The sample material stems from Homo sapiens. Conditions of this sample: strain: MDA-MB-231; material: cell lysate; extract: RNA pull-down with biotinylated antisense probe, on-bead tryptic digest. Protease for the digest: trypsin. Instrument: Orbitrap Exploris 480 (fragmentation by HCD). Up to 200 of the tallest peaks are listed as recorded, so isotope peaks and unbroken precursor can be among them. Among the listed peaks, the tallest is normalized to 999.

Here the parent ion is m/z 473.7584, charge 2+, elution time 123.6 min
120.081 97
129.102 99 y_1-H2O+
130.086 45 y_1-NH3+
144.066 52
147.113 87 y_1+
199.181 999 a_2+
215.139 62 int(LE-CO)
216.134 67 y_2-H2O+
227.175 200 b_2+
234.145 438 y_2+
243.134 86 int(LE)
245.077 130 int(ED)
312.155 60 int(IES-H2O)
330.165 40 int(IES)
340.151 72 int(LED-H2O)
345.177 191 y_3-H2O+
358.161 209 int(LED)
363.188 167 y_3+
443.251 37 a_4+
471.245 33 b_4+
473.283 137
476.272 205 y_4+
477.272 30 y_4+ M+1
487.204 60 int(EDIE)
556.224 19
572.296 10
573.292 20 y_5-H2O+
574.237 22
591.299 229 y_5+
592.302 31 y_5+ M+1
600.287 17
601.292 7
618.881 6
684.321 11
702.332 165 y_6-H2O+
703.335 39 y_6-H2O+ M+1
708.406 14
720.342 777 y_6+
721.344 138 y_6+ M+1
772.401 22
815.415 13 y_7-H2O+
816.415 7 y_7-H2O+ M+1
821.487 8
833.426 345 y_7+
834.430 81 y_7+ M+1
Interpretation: LLEDIESK - very strong, 99%
Calculated monoisotopic mass: 945.5019 Da
Backbone bonds with an ion: 7 of 7
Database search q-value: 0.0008
Taxon: Homo sapiens
Cleavage: one end was not made by the enzyme